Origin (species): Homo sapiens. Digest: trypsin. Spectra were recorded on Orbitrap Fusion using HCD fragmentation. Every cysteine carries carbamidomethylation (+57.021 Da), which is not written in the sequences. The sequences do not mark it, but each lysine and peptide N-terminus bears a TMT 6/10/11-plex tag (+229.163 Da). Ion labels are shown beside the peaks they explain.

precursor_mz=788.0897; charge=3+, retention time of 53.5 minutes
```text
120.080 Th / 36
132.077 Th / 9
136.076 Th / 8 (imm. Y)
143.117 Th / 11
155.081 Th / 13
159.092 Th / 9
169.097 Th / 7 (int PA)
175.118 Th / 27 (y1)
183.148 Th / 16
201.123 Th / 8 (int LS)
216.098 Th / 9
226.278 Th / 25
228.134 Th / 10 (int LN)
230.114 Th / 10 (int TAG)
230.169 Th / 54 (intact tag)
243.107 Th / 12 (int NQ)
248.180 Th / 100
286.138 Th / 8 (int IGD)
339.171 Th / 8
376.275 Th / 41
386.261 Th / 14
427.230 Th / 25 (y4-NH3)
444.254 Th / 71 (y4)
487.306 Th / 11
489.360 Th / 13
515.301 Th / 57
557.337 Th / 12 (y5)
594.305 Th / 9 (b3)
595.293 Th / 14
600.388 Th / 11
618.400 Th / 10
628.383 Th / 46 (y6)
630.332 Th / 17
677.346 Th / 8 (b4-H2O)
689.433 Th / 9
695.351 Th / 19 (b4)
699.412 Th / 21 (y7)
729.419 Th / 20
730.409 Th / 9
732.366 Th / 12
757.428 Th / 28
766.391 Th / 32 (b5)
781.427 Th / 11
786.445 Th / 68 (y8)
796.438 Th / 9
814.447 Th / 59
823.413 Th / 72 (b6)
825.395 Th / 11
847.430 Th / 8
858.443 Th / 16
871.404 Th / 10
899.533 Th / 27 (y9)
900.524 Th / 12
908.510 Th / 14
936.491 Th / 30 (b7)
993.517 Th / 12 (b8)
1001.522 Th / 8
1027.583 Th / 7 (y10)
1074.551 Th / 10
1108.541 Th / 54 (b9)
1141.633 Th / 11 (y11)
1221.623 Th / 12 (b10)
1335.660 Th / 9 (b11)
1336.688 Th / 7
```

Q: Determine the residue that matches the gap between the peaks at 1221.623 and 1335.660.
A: A difference of 114.037 is observed; it matches asparagine (N), residue mass 114.043.

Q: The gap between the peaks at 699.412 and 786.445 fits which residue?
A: They sit 87.033 apart, and that matches serine (S) (residue mass 87.032).

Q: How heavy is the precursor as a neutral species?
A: 2361.247 Da = 3 × (m/z − 1.00728).

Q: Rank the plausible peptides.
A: YNSTAGIGDLNQLSAAIPATR 99%